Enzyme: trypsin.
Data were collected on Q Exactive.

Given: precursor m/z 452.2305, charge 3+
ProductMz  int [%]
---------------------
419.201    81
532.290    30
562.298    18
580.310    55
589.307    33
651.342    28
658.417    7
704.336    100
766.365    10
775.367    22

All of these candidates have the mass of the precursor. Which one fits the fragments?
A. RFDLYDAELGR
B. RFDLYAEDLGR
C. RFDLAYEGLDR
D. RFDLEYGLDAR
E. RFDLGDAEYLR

E fits best. b and y ion matches: 2 for A, 2 for B, 2 for C, 2 for D and 8 for E.

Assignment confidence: near certain
Labelled peaks:
580.310: y4
651.342: y5
766.365: y6
419.201: b3
532.290: b4
589.307: b5
704.336: b6
775.367: b7
562.298: y4-H2O